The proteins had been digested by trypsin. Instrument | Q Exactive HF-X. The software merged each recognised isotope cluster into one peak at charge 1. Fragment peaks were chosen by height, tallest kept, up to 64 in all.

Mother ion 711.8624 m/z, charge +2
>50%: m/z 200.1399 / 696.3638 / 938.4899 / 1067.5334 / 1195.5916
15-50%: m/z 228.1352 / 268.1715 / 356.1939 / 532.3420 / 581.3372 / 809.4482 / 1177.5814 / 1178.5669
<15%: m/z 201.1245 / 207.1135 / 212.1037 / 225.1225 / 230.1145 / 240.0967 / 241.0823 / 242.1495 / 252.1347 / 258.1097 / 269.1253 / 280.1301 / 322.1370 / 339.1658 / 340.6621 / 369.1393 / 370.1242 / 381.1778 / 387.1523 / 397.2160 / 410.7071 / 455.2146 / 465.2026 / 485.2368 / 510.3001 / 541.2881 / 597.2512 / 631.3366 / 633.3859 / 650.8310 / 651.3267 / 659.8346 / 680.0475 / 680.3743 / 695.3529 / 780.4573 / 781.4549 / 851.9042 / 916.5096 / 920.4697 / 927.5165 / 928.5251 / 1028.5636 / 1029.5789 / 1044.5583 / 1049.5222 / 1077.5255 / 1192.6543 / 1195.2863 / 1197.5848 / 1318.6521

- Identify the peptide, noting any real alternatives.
  NLQEEIDALESR[Label:13C(6)]
Certainty: 0.99

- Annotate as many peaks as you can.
  1067.5334,y9
1195.5916,y10
200.1399,a2
938.4899,y8
696.3638,y6
1177.5814,y10-H2O
809.4482,y7
581.3372,y5
1178.5669,y10-NH3
268.1715,y2
356.1939,b3
228.1352,b2
1049.5222,y9-H2O
510.3001,y4
397.2160,y3
258.1097,int. QE
339.1658,b3-NH3
387.1523,int. QEE
485.2368,b4
597.2512,b5-NH3
242.1495,int. LQ
230.1145,int. QE-CO
369.1393,int. QEE-H2O
240.0967,int. QE-H2O

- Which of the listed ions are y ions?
  y2, y3, y4, y5, y6, y7, y8, y9 and y10.